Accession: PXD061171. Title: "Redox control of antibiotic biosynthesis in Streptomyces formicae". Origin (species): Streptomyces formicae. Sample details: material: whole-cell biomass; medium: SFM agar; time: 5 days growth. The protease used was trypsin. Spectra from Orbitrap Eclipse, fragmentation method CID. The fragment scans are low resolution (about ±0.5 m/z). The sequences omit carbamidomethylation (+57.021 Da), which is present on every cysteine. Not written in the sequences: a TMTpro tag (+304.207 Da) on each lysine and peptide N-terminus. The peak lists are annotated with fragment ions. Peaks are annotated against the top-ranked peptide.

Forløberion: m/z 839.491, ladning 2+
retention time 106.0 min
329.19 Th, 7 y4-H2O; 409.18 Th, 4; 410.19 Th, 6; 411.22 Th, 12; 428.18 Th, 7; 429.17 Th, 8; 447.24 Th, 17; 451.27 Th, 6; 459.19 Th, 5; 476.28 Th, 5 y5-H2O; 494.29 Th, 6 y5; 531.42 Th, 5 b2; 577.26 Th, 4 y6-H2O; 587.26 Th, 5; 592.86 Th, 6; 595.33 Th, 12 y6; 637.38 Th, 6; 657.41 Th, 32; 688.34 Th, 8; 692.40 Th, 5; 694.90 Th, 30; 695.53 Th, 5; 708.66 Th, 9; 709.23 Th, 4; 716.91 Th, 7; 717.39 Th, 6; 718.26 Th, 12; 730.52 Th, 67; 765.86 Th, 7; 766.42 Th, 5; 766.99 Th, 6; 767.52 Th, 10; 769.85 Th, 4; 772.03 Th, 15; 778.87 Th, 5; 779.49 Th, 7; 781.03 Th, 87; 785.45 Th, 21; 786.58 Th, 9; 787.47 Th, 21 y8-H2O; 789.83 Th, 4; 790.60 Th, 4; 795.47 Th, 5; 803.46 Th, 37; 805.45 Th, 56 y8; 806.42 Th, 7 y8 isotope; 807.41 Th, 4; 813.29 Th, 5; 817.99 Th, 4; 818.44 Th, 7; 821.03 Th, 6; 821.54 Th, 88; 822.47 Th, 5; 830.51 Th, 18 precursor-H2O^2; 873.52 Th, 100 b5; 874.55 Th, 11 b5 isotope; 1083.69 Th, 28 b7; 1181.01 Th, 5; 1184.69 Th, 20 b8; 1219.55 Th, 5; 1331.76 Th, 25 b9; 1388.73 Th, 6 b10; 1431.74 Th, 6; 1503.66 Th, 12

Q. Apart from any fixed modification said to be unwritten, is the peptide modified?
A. Nope.

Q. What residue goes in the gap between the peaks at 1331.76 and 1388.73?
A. The gap equals 56.97 and corresponds to glycine (G), which has a residue mass of 57.02.

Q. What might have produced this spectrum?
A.
1. LIDNIPLTFGATV - firm

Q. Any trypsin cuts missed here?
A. There are none.

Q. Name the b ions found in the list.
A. b2, b5, b7, b8, b9 and b10.

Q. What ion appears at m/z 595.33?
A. mz=595.33; ion=y6; description=the last 6 residues (TFGATV), charge 1+

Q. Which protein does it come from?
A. Pantothenate synthetase (panC, A0A291QDH1), residues 322 to 334.